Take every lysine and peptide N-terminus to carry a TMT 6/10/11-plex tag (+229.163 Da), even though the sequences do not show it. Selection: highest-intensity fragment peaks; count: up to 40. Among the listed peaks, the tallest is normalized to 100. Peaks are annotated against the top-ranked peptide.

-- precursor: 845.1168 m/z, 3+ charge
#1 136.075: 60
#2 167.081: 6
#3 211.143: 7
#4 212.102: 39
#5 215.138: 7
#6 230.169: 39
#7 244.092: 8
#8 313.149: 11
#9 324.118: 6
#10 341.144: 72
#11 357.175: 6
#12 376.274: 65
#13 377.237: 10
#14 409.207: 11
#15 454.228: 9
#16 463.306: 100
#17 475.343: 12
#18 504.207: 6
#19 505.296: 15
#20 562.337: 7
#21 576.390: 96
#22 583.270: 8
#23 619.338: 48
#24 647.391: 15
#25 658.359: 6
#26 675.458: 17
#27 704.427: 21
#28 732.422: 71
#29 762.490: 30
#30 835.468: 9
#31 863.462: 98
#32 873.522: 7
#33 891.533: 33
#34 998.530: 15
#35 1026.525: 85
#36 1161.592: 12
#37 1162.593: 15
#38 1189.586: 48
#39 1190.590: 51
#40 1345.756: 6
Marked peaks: 376.274 -> y1; 463.306 -> y2; 576.390 -> y3; 675.458 -> y4; 762.490 -> y5; 891.533 -> y6; 377.237 -> b1; 505.296 -> b2; 619.338 -> b3; 732.422 -> b4; 863.462 -> b5; 1026.525 -> b6; 1189.586 -> b7; 873.522 -> y6-H2O; 704.427 -> a4; 835.468 -> a5; 998.530 -> a6; 1161.592 -> a7; 212.102 -> PN internal; 244.092 -> NE internal; 341.144 -> PNE internal; 357.175 -> NEI internal; 454.228 -> PNEI internal; 504.207 -> YPNE internal; 583.270 -> PNEIE internal; 136.075 -> Y immonium; 230.169 -> cleaved tag; 1162.593 -> a7 isotope; 1190.590 -> b7 isotope
Match: FQNIMYYPNEIESVISK
Estimated probability: 99%
Modifications: only the fixed ones; Molecular formula: C111[13C]8H183N23[15N]2O33S; Monoisotopic mass: 2532.3340 Da; Intensity explained: 92%; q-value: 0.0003; Protein: Acyl-CoA synthetase X3 (Acsx3, Q9VDU1); Observed mass: 2532.329 Da; Stretches of unproven order: P8-I11

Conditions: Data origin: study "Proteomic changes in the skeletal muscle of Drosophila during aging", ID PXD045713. The material is from Drosophila melanogaster. Experimental condition: run type: fraction series; strain: w1118; material: thorax (skeletal muscle), male; mixed conditions: age 1 week and 8 weeks; fraction: 4. Peptides were produced with trypsin as the protease. Acquisition: HCD on Orbitrap Fusion.